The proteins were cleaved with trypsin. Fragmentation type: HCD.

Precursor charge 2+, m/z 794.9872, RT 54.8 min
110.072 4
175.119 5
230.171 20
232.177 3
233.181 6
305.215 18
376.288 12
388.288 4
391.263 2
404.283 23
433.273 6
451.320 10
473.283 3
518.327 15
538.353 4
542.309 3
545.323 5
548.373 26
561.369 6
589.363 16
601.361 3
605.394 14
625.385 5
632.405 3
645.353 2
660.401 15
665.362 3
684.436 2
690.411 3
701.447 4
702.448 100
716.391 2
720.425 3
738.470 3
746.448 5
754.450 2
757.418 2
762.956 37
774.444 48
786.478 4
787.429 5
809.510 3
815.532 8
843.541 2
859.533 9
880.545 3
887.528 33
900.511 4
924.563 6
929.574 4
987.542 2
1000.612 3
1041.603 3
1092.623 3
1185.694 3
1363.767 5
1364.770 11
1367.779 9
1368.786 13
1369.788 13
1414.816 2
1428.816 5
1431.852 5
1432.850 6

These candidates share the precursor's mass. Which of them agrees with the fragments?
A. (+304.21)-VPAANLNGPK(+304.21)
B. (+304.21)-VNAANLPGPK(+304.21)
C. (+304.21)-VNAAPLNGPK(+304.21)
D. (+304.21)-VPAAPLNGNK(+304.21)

B
Ion types: b and y; matched: 6 for A, 15 for B, 11 for C and 3 for D.

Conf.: confident, 99%
Interpreted peaks: cleaved tag at 305.215, a1 at 376.288, b1 at 404.283, y1 at 451.320, b2 at 518.327, y2 at 548.373, a3 at 561.369, b3 at 589.363, y3 at 605.394, a4 at 632.405, b4 at 660.401, y4-18 at 684.436, y4 at 702.448, a5 at 746.448, b5-17 at 757.418, b5 at 774.444, prec-17^2 at 786.478, y5 at 815.532, a6 at 859.533, b6 at 887.528, y6 at 929.574, y7 at 1000.612, b8 at 1041.603, y9 at 1185.694